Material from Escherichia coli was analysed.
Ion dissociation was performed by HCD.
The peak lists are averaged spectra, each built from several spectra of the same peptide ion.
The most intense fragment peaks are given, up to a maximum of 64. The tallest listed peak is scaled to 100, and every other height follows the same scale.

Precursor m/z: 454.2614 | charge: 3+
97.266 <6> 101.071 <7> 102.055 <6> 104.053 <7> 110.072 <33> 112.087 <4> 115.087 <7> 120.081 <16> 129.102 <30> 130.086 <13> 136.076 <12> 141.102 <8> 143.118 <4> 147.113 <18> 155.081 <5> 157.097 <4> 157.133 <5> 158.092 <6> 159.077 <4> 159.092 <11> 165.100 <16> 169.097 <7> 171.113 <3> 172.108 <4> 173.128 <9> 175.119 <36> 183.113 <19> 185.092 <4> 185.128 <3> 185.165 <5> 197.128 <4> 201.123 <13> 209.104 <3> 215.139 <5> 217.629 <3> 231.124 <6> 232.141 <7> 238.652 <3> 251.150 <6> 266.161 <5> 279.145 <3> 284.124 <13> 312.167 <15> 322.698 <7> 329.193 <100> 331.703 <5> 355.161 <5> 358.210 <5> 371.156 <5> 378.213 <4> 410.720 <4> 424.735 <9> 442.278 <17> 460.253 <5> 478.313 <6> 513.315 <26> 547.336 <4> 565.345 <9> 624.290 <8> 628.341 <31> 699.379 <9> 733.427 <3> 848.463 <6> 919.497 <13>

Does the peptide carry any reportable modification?
None.

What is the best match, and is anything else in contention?
KHLVSPADALPGR, 0.99

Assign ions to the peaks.
329.193 -> y3 | 175.119 -> y1 | 110.072 -> immonium H | 628.341 -> y6 | 513.315 -> y5 | 442.278 -> y4 | 165.100 -> y3++ | 312.167 -> y3-NH3 | 919.497 -> b9 | 284.124 -> internal PAD | 424.735 -> b8++ | 699.379 -> y7 | 565.345 -> b5 | 141.102 -> internal PA-CO | 169.097 -> internal PA | 232.141 -> y2 | 322.698 -> b6-H2O++ | 478.313 -> b4 | 848.463 -> b8 | 158.092 -> y1-NH3 | 251.150 -> internal HL | 460.253 -> b9++ | 355.161 -> internal PADA | 157.133 -> internal AL-CO | 266.161 -> b2 | 371.156 -> internal SPAD | 331.703 -> b6++ | 155.081 -> internal PG | 547.336 -> b5-H2O | 157.097 -> internal SP-CO | 185.092 -> internal SP | 112.087 -> immonium R-NH3 | 185.128 -> internal AL

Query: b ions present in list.
b2, b4, b5, b6, b8 and b9.

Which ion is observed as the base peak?
What appears at m/z 329.193 is y3, namely the last 3 residues (PGR), charge 1+.